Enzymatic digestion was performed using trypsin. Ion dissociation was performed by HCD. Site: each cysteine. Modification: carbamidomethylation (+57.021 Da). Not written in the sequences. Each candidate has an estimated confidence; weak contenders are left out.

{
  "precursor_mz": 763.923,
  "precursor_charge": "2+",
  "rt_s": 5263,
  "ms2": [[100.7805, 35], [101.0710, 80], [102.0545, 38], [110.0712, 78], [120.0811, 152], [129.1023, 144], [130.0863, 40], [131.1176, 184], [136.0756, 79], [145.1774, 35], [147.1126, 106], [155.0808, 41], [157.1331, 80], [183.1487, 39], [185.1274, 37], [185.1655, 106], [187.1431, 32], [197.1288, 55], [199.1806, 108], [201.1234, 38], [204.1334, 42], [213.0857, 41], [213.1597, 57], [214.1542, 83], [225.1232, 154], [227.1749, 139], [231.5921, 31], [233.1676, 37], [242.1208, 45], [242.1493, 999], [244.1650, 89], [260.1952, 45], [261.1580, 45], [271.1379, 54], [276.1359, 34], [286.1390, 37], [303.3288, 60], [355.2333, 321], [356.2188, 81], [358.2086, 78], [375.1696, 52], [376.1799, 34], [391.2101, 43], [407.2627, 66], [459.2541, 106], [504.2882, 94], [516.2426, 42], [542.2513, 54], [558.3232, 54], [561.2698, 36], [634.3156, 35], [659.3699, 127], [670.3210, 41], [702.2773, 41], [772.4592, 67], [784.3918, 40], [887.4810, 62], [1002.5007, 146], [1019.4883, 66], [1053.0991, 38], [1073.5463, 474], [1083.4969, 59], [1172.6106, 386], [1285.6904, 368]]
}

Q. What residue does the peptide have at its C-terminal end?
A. Lysine (K).

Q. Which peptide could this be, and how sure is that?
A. IQIVADDLTVTNPK, high, 99%

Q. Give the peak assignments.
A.
- 242.15: b2
- 1073.55: y10
- 1172.61: y11
- 1285.69: y12
- 355.23: b3
- 225.12: b2-NH3
- 1002.50: y9
- 129.10: y1-H2O
- 659.37: y6
- 147.11: y1
- 459.25: y4
- 185.17: int IV-CO
- 244.17: y2
- 214.15: a2
- 101.07: immonium Q
- 358.21: y3
- 772.46: y7
- 887.48: y8
- 213.16: int IV
- 558.32: y5
- 130.09: y1-NH3
- 201.12: int TV
- 286.14: int VAD

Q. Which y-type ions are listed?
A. y1, y2, y3, y4, y5, y6, y7, y8, y9, y10, y11 and y12.

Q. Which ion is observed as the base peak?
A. Peak at m/z 242.1493, assigned b2: the first 2 residues (IQ), charge 1+.

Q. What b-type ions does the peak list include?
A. b2 and b3.

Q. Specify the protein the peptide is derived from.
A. Enolase 1 (ENO1, P00924, Saccharomyces cerevisiae), residues 316 to 329.